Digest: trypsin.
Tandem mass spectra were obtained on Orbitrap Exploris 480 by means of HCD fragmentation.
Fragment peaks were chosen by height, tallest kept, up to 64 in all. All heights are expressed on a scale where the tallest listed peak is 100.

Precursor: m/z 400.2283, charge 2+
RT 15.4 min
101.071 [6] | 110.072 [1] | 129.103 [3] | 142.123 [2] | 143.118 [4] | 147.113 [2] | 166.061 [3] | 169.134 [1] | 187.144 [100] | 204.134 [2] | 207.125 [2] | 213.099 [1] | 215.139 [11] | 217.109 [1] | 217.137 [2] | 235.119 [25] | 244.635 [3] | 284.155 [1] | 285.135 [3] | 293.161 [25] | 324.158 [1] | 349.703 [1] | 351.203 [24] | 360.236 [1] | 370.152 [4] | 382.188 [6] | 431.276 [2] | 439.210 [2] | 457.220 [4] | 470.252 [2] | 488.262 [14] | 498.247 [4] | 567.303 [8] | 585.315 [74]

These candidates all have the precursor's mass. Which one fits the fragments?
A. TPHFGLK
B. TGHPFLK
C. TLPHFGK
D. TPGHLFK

C

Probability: 99%
Fragment ions: {"a2": 187.144, "y5": 585.315, "y5²⁺": 293.161, "internal PH": 235.119, "y3": 351.203, "y4": 488.262, "b2": 215.139, "internal PHF": 382.188, "y1-H2O": 129.103, "internal HF": 285.135, "y4²⁺": 244.635, "internal PHFG": 439.210, "y1": 147.113, "internal PH-CO": 207.125, "y2": 204.134, "y4-H2O": 470.252, "y6²⁺": 349.703, "imm. H": 110.072}